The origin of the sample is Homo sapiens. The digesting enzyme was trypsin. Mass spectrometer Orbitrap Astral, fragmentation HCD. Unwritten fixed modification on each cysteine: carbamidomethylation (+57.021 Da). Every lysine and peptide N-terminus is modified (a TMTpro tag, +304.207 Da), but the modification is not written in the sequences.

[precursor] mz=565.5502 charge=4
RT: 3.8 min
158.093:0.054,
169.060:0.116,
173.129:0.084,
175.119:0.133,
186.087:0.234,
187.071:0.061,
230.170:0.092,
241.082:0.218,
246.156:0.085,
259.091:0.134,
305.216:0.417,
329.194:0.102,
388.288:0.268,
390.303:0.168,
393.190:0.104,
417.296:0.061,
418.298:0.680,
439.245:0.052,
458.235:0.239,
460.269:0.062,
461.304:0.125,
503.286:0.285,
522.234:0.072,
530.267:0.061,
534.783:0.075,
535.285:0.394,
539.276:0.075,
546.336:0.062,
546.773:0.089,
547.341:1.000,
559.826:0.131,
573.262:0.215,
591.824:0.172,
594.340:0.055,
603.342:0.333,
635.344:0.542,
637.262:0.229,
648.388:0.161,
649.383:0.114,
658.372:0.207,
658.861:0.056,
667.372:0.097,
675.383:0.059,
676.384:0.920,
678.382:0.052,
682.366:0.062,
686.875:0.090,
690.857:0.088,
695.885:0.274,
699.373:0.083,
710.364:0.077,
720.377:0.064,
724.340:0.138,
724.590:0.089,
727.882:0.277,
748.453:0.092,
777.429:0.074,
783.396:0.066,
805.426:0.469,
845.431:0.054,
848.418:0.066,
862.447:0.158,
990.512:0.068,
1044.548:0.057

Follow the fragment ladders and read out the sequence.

Precursor at m/z 565.5502 and 4+, hence neutral mass 2258.172 Da.

Reading the y ions from the C-terminus, with water plus a proton (19.018) as the start:
y1 175.119: +156.101 = R
y2 246.156: +71.037 = A
y3 393.190: +147.034 = M(+15.99)
y4 522.234: +129.044 = E
y5 637.262: +115.028 = D
MH+ minus the last y ion: 1621.92 = residues left unassigned

b ladder as read from the N-terminus, with a proton (1.007) as the base:
b1 418.298: +417.291 = L/I with the terminal +304.21
b2 547.341: +129.043 = E
b3 676.384: +129.043 = E
b4 805.426: +129.042 = E
b5 862.447: +57.021 = G
b6 990.512: +128.065 = Q

b 990.512 plus y 637.262 differs from the neutral mass plus two protons by 632.41 = residues left unassigned

Combined: LEEEGQ<gap 632.41>DEM[Oxidation]AR. These steps give only the mass of each gap. L stands for leucine or isoleucine, which have the same mass.

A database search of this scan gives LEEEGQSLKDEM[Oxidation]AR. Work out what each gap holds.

The gap of 632.41 is SLK[TMTpro], calculated 632.418.
The whole peptide comes to 2258.171 Da, against 2258.172 measured.

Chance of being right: 99%
Labelled peaks: 547.341 [b2], 676.384 [b3], 418.298 [b1], 635.344 [y8^2+], 805.426 [b4], 305.216 [whole tag], 535.285 [y6^2+], 603.342 [y8-CH4SO^2+], 503.286 [y6-CH4SO^2+], 727.882 [y10^2+], 695.885 [y10-CH4SO^2+], 458.235 [y4-CH4SO], 186.087 [int. GQ], 637.262 [y5], 241.082 [int. EE-H2O], 573.262 [y5-CH4SO], 658.372 [b3-H2O], 591.824 [y7^2+], 390.303 [a1], 648.388 [a3], 862.447 [b5], 259.091 [int. EE], 175.119 [y1], 559.826 [y7-CH4SO^2+], 169.060 [int. EG-H2O], 393.190 [y3], 329.194 [y3-CH4SO], 667.372 [y9-CH4SO^2+], 748.453 [int. SLKD], 690.857 [y9-NH3^2+], 246.156 [y2], 699.373 [y9^2+], 777.429 [a4], 522.234 [y4], 990.512 [b6], 783.396 [y11-H2O^2+], 848.418 [y12-NH3^2+], 187.071 [int. EG], 158.093 [y1-NH3]